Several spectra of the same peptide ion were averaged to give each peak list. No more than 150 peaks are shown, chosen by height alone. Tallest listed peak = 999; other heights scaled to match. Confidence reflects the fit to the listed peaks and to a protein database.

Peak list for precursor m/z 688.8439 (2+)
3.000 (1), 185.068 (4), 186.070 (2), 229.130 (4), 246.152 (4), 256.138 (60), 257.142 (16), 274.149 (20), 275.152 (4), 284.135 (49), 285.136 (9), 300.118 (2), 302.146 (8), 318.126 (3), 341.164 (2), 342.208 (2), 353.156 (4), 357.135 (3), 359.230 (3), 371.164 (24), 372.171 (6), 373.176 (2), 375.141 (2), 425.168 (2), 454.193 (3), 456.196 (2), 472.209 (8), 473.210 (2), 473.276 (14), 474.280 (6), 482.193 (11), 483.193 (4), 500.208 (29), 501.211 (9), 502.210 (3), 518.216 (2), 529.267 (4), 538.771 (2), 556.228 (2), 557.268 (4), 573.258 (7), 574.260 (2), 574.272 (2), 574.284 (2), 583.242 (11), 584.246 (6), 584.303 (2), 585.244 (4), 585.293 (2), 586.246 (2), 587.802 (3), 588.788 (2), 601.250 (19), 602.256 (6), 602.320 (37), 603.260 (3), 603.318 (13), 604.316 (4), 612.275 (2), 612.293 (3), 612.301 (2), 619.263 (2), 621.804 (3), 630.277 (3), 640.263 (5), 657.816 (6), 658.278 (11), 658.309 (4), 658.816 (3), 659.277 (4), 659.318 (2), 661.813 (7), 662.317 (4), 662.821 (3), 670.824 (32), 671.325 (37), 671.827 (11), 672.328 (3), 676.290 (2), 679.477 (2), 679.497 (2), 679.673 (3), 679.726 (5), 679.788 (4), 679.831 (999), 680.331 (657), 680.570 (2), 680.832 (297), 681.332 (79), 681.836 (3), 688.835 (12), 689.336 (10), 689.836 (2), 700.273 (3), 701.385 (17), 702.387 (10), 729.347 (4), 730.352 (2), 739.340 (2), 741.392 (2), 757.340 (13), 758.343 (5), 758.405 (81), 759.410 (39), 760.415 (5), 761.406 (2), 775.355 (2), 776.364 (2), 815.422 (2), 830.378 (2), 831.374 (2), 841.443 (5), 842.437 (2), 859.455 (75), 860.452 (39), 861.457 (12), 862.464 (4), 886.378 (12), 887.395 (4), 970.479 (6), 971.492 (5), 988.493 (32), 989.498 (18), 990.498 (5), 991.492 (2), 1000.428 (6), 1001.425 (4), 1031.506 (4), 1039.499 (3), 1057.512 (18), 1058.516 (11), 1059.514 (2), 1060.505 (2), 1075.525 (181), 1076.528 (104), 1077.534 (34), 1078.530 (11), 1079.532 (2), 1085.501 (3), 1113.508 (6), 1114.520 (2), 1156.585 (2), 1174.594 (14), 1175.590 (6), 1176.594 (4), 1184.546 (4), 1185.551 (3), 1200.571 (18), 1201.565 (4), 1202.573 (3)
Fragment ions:
- 246.152: y2+
- 274.149: a2+
- 275.152: a2+ 13C
- 284.135: b2-H2O+
- 285.136: b2-H2O+ 13C
- 300.118: internal SET-H2O
- 302.146: b2+
- 318.126: internal SET
- 342.208: y3-NH3+
- 371.164: b3-H2O+
- 372.171: b3-H2O+ 13C
- 373.176: b3-H2O+ 13C2
- 375.141: internal SETG
- 473.276: y4+
- 474.280: y4+ 13C
- 500.208: b4-H2O+
- 501.211: b4-H2O+ 13C
- 502.210: b4-H2O+ 13C2
- 518.216: b4+
- 584.303: y5-H2O+
- 585.293: y5-NH3+
- 587.802: y11++
- 601.250: b5-H2O+
- 602.256: b5-H2O+ 13C
- 602.320: y5+
- 603.260: b5-H2O+ 13C2
- 603.318: y5+ 13C
- 604.316: y5+ 13C2
- 619.263: b5+
- 658.278: b6-H2O+
- 659.277: b6-H2O+ 13C
- 676.290: b6+
- 679.831: parent-H2O++
- 680.331: parent-H2O++ 13C
- 680.832: parent-H2O++ 13C2
- 681.332: parent-H2O++ 13C3
- 688.835: parent++
- 689.336: parent++ 13C
- 689.836: parent++ 13C2
- 701.385: y6+
- 702.387: y6+ 13C
- 757.340: b7-H2O+
- 758.343: b7-H2O+ 13C
- 758.405: y7+
- 759.410: y7+ 13C
- 760.415: y7+ 13C2
- 761.406: y7+ 13C3
- 775.355: b7+
- 776.364: b7+ 13C
- 841.443: y8-H2O+
- 842.437: y8-H2O+ 13C
- 859.455: y8+
- 860.452: y8+ 13C
- 861.457: y8+ 13C2
- 862.464: y8+ 13C3
- 886.378: b8-H2O+
- 887.395: b8-H2O+ 13C
- 970.479: y9-H2O+
- 971.492: y9-H2O+ 13C
- 988.493: y9+
- 989.498: y9+ 13C
- 990.498: y9+ 13C2
- 991.492: y9+ 13C3
- 1000.428: b9-H2O+
- 1001.425: b9-H2O+ 13C
- 1057.512: y10-H2O+
- 1058.516: y10-H2O+ 13C
- 1059.514: y10-H2O+ 13C2
- 1060.505: y10-H2O+ 13C3
- 1075.525: y10+
- 1076.528: y10+ 13C
- 1077.534: y10+ 13C2
- 1078.530: y10+ 13C3
- 1113.508: b10-H2O+
- 1114.520: b10-H2O+ 13C
- 1156.585: y11-H2O+
- 1174.594: y11+
- 1175.590: y11+ 13C
- 1176.594: y11+ 13C2
- 1184.546: b11-H2O+
- 1185.551: b11-H2O+ 13C
Rank 1: W(+15.99)VSETGVENIAR
Confidence in the match: almost certain
Next best: none
Modified residues: oxidation on W1
Molecular formula: C59H93N17O21
Calculated mass: 1375.6732 Da
Matched intensity: 89%
Taxon: Zea mays

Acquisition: Taxonomy: Zea mays. Fragmented using CID.